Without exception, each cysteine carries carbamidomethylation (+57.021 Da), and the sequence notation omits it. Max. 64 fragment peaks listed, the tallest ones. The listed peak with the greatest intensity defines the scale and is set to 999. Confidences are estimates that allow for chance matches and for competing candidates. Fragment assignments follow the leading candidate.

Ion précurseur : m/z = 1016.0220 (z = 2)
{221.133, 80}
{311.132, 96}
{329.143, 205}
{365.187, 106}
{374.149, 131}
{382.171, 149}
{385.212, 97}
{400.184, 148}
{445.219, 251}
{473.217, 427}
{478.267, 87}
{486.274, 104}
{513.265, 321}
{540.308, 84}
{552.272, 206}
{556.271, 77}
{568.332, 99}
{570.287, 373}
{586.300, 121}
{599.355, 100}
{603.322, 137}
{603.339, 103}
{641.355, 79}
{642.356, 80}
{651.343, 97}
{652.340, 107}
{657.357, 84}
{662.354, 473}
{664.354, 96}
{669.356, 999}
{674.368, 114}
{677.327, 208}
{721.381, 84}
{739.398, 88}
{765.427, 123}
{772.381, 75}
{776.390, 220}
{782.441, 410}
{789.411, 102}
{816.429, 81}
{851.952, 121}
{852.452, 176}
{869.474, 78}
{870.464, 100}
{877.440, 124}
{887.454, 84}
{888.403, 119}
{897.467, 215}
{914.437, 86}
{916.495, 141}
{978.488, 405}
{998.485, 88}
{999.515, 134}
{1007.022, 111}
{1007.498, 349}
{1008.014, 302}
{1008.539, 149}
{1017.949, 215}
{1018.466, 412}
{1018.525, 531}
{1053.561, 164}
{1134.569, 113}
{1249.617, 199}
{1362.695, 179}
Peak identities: 311.132 b3-H2O, 329.143 b3, 365.187 y3, 382.171 b4-H2O, 400.184 b4, 478.267 y4, 513.265 b5, 552.272 b6-H2O, 570.287 b6, 651.343 b7-H2O, 652.340 b7-NH3, 662.354 y6, 669.356 b7, 776.390 y7, 782.441 b8, 816.429 y16^2, 851.952 y17^2, 852.452 y17^2 isotope, 869.474 a9, 877.440 y8, 897.467 b9, 978.488 y9, 1007.022 parent-H2O^2, 1007.498 parent-NH3^2, 1053.561 b11, 1134.569 y11, 1249.617 y12, 1362.695 y13
ID: EAQALGVLDGVTTNPSLM(ox)AK (99%)
Modified residues: oxidation on M18 | Molecular formula: C86H147N23O31S | Calculated monoisotopic mass: 2030.0354 Da | Precursor error: -2.9 ppm | Cleavages seen: 13 of 19 | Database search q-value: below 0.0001

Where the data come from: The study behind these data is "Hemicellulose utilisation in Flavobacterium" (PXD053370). The sample was taken from Flavobacterium sp. F52. Sample details: strain: DSM2064 (UW101); material: whole cells; medium: minimal A medium with glucose. Cleavage enzyme: trypsin. Instrument of acquisition: Orbitrap Fusion.